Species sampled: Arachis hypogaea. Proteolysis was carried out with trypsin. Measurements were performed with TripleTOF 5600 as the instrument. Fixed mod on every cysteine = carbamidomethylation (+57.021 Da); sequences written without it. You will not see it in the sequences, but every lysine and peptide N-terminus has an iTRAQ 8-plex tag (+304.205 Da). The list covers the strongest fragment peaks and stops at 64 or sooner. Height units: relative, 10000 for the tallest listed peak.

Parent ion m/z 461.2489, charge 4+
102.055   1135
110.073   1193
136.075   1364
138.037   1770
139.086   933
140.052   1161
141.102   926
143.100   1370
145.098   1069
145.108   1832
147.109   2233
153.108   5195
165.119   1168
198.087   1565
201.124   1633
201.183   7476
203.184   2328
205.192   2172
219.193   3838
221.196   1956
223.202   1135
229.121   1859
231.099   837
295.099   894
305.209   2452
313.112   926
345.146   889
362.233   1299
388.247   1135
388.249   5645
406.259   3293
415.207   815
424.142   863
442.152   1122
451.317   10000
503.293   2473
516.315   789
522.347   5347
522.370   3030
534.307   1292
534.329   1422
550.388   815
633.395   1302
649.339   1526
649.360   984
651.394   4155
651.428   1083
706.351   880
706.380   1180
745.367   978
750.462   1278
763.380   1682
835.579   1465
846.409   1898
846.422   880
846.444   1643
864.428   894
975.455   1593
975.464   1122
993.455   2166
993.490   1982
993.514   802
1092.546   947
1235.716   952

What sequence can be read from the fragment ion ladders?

Converting the precursor at m/z 461.2489 (4+) to neutral mass gives 1840.966 Da.

In the y series, reading runs from the C-terminus and begins at water plus a proton (19.018):
y1 451.317: +432.299 = K(+304.21)
y2 522.347: +71.030 = A
y3 651.394: +129.047 = E
y4 750.462: +99.068 = V
From: last y ion; to: whole peptide (MH+); difference: 1091.51 = a gap, not read here

b ladder, starting at 1.007 for a proton, read from the N-terminus:
b1 406.259: +405.252 = T with the terminal +304.21
b2 534.329: +128.070 = Q
b3 649.339: +115.010 = D
b4 706.380: +57.041 = G
b? 993.490: +287.110 = a gap that fits T + W (order open)
b? 1092.546: +99.056 = V

From these steps alone: TQDG[287.110]VVEAK.

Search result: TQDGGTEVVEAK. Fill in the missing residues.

The gap of 287.110 is GTE, calculated 287.112.
Total: 1840.999 Da calculated, 1840.966 Da from the precursor.

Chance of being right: 99%
Fragment matches:
451.317,y1
522.347,y2
651.394,y3
406.259,b1
305.209,cleaved tag
993.490,b7
763.380,b5
649.339,b3
534.329,b2
633.395,y3-H2O
750.462,y4
706.380,b4
102.055,imm. E
975.464,b7-H2O
745.367,b5-H2O
1092.546,b8
864.428,b6
846.422,b6-H2O
516.315,b2-H2O